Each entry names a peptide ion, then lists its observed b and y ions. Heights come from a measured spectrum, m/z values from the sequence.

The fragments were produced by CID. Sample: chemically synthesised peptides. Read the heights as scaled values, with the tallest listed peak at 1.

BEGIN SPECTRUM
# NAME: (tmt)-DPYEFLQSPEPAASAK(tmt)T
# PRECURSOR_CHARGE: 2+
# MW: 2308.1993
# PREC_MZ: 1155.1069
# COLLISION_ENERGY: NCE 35
345.20 <0.12> "b1"; 442.25 <0.02> "b2"; 477.32 <0.10> "y2"; 548.36 <0.07> "y3"; 605.31 <0.10> "b3";
635.39 <0.16> "y4"; 706.43 <0.19> "y5"; 734.36 <0.39> "b4"; 777.47 <0.02> "y6"; 874.52 <0.73> "y7";
881.42 <0.48> "b5"; 983.01 <0.07> "y16++"; 994.51 <0.50> "b6"; 1003.56 <0.06> "y8"; 1095.58 <0.23> "b16++";
1100.61 <1.00> "y9"; 1122.57 <0.55> "b7"; 1187.65 <0.78> "y10"; 1209.60 <0.62> "b8"; 1306.65 <0.02> "b9";
1315.71 <0.21> "y11"; 1428.79 <0.25> "y12"; 1435.69 <0.33> "b10"; 1575.86 <0.22> "y13"; 1603.78 <0.06> "b12";
1674.82 <0.07> "b13"; 1704.90 <0.05> "y14"; 1761.85 <0.03> "b14"; 1832.89 <0.03> "b15"; 1965.02 <0.24> "y16"
END SPECTRUM

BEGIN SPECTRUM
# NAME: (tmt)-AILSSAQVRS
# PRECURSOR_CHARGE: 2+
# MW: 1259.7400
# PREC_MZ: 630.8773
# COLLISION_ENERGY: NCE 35
262.15 <0.02> "y2"; 301.21 <0.28> "b1"; 361.22 <0.02> "y3"; 414.29 <0.38> "b2"; 480.78 <0.02> "y9++";
489.28 <0.06> "y4"; 527.38 <0.31> "b3"; 560.32 <0.25> "y5"; 578.36 <1.00> "b9++"; 614.41 <0.25> "b4";
647.35 <0.14> "y6"; 701.44 <0.14> "b5"; 734.38 <0.31> "y7"; 772.48 <0.15> "b6"; 847.46 <0.42> "y8";
900.54 <0.25> "b7"; 960.55 <0.31> "y9"; 999.60 <0.14> "b8"
END SPECTRUM

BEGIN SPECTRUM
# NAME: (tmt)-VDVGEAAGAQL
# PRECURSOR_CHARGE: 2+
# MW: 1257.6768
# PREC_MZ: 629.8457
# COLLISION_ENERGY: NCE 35
260.16 <0.31> "y2"; 329.24 <0.31> "b1"; 331.20 <0.12> "y3"; 388.22 <0.19> "y4"; 444.27 <0.06> "b2";
459.26 <0.50> "y5"; 530.29 <0.25> "y6"; 543.33 <0.31> "b3"; 600.36 <0.19> "b4"; 716.36 <0.19> "y8";
729.40 <0.31> "b5"; 800.44 <0.62> "b6"; 871.47 <0.81> "b7"; 928.49 <0.25> "b8"; 930.45 <0.62> "y10";
999.53 <1.00> "b9"
END SPECTRUM

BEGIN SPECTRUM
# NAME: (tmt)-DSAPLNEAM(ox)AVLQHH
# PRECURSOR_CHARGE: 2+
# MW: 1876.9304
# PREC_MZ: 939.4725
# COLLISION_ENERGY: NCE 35
293.14 <0.11> "y2"; 345.20 <0.33> "b1"; 432.23 <0.11> "b2"; 503.27 <0.28> "b3"; 534.28 <0.17> "y4";
583.27 <0.11> "y10++"; 600.32 <0.11> "b4"; 633.35 <0.11> "y5"; 688.34 <0.06> "y12++"; 704.38 <0.17> "y6";
713.40 <0.67> "b5"; 723.86 <0.11> "y13++"; 767.38 <0.22> "y14++"; 827.45 <0.39> "b6"; 851.42 <0.50> "y7";
861.94 <1.00> "b14++"; 922.46 <0.94> "y8"; 956.49 <0.28> "b7"; 1027.53 <0.22> "b8"; 1051.50 <0.06> "y9";
1165.54 <0.17> "y10"; 1174.56 <0.17> "b9"; 1245.60 <0.22> "b10"; 1278.63 <0.11> "y11"; 1344.67 <0.39> "b11";
1375.68 <0.28> "y12"; 1446.72 <0.06> "y13"; 1457.75 <0.17> "b12"; 1533.75 <0.33> "y14"; 1585.81 <0.28> "b13";
1722.87 <0.39> "b14"
END SPECTRUM

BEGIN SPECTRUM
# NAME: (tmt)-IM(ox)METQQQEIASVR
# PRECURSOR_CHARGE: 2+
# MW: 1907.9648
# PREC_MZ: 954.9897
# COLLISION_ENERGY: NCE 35
274.19 <0.02> "y2"; 343.25 <0.47> "b1"; 361.22 <0.17> "y3"; 432.26 <0.36> "y4"; 490.29 <0.21> "b2";
529.78 <0.07> "y9++"; 545.34 <0.71> "y5"; 621.33 <0.16> "b3"; 674.38 <0.29> "y6"; 750.37 <0.55> "b4";
802.44 <0.31> "y7"; 851.42 <0.22> "b5"; 930.50 <0.31> "y8"; 979.48 <0.26> "b6"; 1058.56 <0.29> "y9";
1107.54 <0.31> "b7"; 1159.61 <1.00> "y10"; 1235.60 <0.16> "b8"; 1288.65 <0.41> "y11"; 1364.64 <0.47> "b9";
1419.69 <0.47> "y12"; 1477.72 <0.31> "b10"; 1548.76 <0.26> "b11"; 1566.73 <0.53> "y13"; 1635.79 <0.07> "b12";
1734.86 <0.10> "b13"
END SPECTRUM

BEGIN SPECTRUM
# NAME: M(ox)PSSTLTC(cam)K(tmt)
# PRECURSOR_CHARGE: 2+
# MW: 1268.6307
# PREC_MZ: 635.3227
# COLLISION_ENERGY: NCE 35
245.10 <0.23> "b2"; 332.13 <0.09> "b3"; 375.72 <0.09> "y4++"; 376.28 <0.80> "y1"; 419.16 <0.09> "b4";
426.25 <0.05> "y5++"; 469.76 <0.05> "y6++"; 513.28 <0.14> "y7++"; 520.21 <0.21> "b5"; 536.31 <1.00> "y2";
561.80 <0.43> "y8++"; 637.35 <0.07> "y3"; 734.34 <0.14> "b7"; 750.44 <0.50> "y4"; 851.49 <0.34> "y5";
894.37 <0.11> "b8"; 938.52 <0.43> "y6"; 1025.55 <0.29> "y7"; 1122.60 <0.05> "y8"
END SPECTRUM

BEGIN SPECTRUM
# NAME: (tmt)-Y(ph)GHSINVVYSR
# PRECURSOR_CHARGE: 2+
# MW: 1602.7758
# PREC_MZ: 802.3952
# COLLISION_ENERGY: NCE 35
262.15 <0.04> "y2"; 425.21 <0.21> "y3"; 425.74 <0.06> "y7++"; 469.26 <0.01> "y8++"; 473.20 <0.19> "b1";
491.22 <0.13> "b6++"; 524.28 <0.21> "y4"; 530.22 <0.10> "b2"; 540.76 <0.21> "b7++"; 566.30 <0.02> "y10++";
590.29 <0.21> "b8++"; 623.35 <0.16> "y5"; 667.28 <0.18> "b3"; 671.82 <0.10> "b9++"; 715.34 <0.09> "b10++";
737.39 <0.32> "y6"; 754.31 <1.00> "b4"; 850.48 <0.21> "y7"; 867.40 <0.04> "b5"; 937.51 <0.20> "y8";
981.44 <0.13> "b6"; 1074.57 <0.08> "y9"; 1080.51 <0.18> "b7"; 1131.59 <0.15> "y10"; 1179.58 <0.22> "b8";
1342.64 <0.06> "b9"; 1429.67 <0.05> "b10"
END SPECTRUM

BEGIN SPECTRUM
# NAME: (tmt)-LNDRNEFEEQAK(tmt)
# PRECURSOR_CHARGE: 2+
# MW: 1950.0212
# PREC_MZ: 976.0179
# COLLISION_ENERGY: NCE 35
343.25 <0.03> "b1"; 376.28 <0.19> "y1"; 447.31 <0.13> "y2"; 457.30 <0.06> "b2"; 555.29 <0.01> "y7++";
572.32 <0.46> "b3"; 575.37 <0.24> "y3"; 624.31 <0.02> "b8++"; 688.84 <0.03> "b9++"; 690.36 <1.00> "y9++";
704.41 <0.31> "y4"; 728.43 <0.07> "b4"; 747.87 <0.04> "y10++"; 752.87 <0.05> "b10++"; 788.38 <0.07> "b11++";
804.89 <0.07> "y11++"; 833.46 <0.07> "y5"; 842.47 <0.14> "b5"; 980.53 <0.16> "y6"; 1109.57 <0.07> "y7";
1118.58 <0.06> "b7"; 1223.61 <0.14> "y8"; 1247.62 <0.26> "b8"; 1376.66 <0.26> "b9"; 1379.71 <0.38> "y9";
1494.74 <0.02> "y10"; 1504.72 <0.08> "b10"; 1575.76 <0.16> "b11"; 1608.78 <0.04> "y11"
END SPECTRUM

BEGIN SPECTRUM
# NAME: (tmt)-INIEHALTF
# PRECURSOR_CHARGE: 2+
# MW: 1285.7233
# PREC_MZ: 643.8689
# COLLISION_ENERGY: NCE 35
267.13 <0.03> "y2"; 343.25 <0.03> "b1"; 380.22 <0.01> "y3"; 415.72 <0.02> "y7++"; 418.75 <0.44> "b5++";
451.26 <0.10> "y4"; 454.26 <1.00> "b6++"; 457.30 <0.01> "b2"; 510.81 <0.57> "b7++"; 561.33 <0.70> "b8++";
570.38 <0.12> "b3"; 588.31 <0.06> "y5"; 699.42 <0.12> "b4"; 836.48 <0.16> "b5"; 907.52 <0.08> "b6";
1020.60 <0.03> "b7"
END SPECTRUM

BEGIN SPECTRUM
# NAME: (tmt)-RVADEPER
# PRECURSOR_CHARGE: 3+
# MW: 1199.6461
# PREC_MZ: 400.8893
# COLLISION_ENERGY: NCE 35
175.12 <0.17> "y1"; 193.64 <0.03> "b1++"; 201.11 <0.02> "y3++"; 243.17 <0.01> "b2++"; 278.69 <0.01> "b3++";
304.16 <0.03> "y2"; 323.15 <0.03> "y5++"; 336.21 <1.00> "b4++"; 358.66 <0.02> "y6++"; 386.27 <0.04> "b1";
449.25 <0.04> "b6++"; 513.77 <0.49> "b7++"; 530.26 <0.20> "y4"; 645.28 <0.03> "y5"; 671.40 <0.01> "b4"
END SPECTRUM

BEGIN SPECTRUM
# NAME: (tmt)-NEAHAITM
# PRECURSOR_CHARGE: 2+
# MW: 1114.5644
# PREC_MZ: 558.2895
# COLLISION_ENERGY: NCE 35
251.11 <0.05> "y2"; 341.18 <0.40> "b4++"; 364.19 <0.02> "y3"; 376.70 <1.00> "b5++"; 433.24 <0.66> "b6++";
435.23 <0.01> "y4"; 473.26 <0.06> "b2"; 483.76 <0.40> "b7++"; 572.29 <0.01> "y5"; 643.32 <0.02> "y6";
681.35 <0.11> "b4"; 752.39 <0.12> "b5"; 865.47 <0.09> "b6"
END SPECTRUM

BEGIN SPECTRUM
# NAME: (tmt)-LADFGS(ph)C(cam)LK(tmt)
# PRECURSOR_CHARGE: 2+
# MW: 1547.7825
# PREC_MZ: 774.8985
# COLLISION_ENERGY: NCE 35
343.25 <0.14> "b1"; 376.28 <0.55> "y1"; 414.29 <0.11> "b2"; 489.36 <0.22> "y2"; 529.32 <1.00> "b3";
568.26 <0.02> "y7++"; 603.78 <0.02> "y8++"; 649.39 <0.36> "y3"; 676.39 <0.22> "b4"; 733.41 <0.08> "b5";
816.39 <0.04> "y4"; 873.41 <0.04> "y5"; 1020.48 <0.37> "y6"; 1060.44 <0.01> "b7"; 1135.51 <0.03> "y7";
1173.52 <0.08> "b8"; 1206.54 <0.06> "y8"
END SPECTRUM